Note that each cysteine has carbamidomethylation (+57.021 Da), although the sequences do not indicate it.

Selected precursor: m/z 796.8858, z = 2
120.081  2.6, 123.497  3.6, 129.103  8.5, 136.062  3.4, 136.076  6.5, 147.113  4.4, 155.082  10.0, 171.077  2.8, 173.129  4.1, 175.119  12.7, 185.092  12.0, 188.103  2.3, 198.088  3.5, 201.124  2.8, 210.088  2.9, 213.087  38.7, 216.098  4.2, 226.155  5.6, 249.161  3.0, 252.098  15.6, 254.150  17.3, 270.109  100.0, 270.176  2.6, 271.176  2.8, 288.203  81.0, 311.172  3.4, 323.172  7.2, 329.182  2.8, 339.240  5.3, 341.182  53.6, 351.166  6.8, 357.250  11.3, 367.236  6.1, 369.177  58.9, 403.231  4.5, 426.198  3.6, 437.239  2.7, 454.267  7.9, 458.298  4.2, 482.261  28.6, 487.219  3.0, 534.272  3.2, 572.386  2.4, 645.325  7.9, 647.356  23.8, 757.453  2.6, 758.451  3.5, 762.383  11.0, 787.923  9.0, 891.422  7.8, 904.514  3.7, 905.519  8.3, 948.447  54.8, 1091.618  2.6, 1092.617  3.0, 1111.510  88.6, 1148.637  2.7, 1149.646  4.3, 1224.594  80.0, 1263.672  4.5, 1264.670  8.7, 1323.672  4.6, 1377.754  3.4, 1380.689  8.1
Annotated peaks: y1 +R 175.119 | y2 +I 288.203 | y3 +D 403.231 | y4 +M 534.272 | y5 +L 647.356 | y6 +D 762.383 | y7 +E 891.422 | y8 +G 948.447 | y9 +Y 1111.510 | y10 +I 1224.594 | y11 +V 1323.672 | y12 +G 1380.689 | b2 +DP 213.087 | b3 +G 270.109 | b4 +V 369.177 | b5 +I 482.261 | b6 +Y 645.325 | y2-NH3 271.176 | b3-H2O 252.098 | b4-H2O 351.166 | a2 185.092 | a4 341.182 | a5 454.267 | internal PG 155.082 | internal PGV 254.150 | internal PGVI 367.236 | immonium Y 136.076
Possible sequences:
- DPGVIYGEDLMDIR (99%)
PTMs: none
Precursor mass error: +1.2 ppm
Bonds covered: 12 of 13
Organism: Segatella baroniae
Neutral mass: 1591.757 Da
Order taken from the database: D1-P2
Likely co-fragmented peptide: QSLNGSVFADITPIK (2+, m/z 795.43): y1 147.113 | b2 216.098 | b3 329.182 | y3 357.250 | y4 458.298 | y8 904.514

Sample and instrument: organism=Segatella baroniae B14. Recorded for this sample: strain: B14; material: cells; medium: M2-B. Protease: trypsin. Setup: Q Exactive HF, HCD.